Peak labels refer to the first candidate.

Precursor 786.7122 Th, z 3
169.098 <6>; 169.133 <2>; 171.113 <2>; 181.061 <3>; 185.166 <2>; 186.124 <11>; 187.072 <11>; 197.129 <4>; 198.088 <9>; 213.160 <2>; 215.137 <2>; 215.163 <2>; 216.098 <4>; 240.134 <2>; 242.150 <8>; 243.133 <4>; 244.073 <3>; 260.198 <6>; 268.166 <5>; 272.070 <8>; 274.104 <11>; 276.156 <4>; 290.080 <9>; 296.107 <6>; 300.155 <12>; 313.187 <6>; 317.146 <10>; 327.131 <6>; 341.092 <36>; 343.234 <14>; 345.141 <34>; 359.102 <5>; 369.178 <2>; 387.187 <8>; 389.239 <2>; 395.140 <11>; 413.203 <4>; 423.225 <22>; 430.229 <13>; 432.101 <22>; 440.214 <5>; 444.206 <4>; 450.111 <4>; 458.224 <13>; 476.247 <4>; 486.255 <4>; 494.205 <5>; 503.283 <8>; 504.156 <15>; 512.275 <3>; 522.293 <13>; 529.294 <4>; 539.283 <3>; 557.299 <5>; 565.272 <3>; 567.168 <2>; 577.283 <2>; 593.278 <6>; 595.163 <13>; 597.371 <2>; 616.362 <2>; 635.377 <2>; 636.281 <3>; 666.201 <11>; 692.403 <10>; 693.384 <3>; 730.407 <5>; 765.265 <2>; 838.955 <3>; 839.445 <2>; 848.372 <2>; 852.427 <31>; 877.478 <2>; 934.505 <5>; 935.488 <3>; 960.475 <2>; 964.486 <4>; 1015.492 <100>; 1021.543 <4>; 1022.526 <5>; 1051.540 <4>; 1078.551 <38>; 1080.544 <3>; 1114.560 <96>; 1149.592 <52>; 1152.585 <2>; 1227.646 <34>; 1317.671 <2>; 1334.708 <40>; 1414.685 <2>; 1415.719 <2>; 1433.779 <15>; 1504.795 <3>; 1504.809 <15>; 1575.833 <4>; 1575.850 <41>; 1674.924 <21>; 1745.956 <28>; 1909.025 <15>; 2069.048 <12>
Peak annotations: 260.198 [y2] | 389.239 [y3] | 503.283 [y4] | 616.362 [y5] | 730.407 [y6] | 877.478 [y7] | 934.505 [y8] | 1021.543 [y9] | 1078.551 [y10] | 1149.592 [y11] | 1334.708 [y12] | 1433.779 [y13] | 1504.809 [y14] | 1575.850 [y15] | 1674.924 [y16] | 1745.956 [y17] | 1909.025 [y18] | 2069.048 [y19] | 290.080 [b2] | 450.111 [b3] | 486.255 [y4-NH3] | 1317.671 [y12-NH3] | 272.070 [b2-H2O] | 432.101 [b3-H2O] | 595.163 [b4-H2O] | 666.201 [b5-H2O] | 765.265 [b6-H2O] | 198.088 [internal AGS-H2O] | 216.098 [internal AGS] | 242.150 [internal AVA] | 313.187 [internal AVAA] | 395.140 [internal C(cam)YA] | 494.205 [internal C(cam)YAV]
Possible sequences:
1) EC(cam)C(cam)YAVAAVK(cam)AGSGFNINELK - 90%
Modified residues: carbamidomethylation on C2, carbamidomethylation on C3 and carbamidomethylation on K10
Calculated mass: 2357.1144 Da
Backbone bonds with an ion: 18 of 20
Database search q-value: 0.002
Protein's organism: Danio rerio
Measured neutral mass: 2357.115 Da

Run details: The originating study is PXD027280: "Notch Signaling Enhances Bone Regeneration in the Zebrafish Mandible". The sample comes from Danio rerio. Recorded for this sample: material: regenerating mandible tissue. For digestion, trypsin was used. Measured on Q Exactive HF. The peak lists were processed by MaxQuant, which moves fragments of known charge to their 1+ m/z.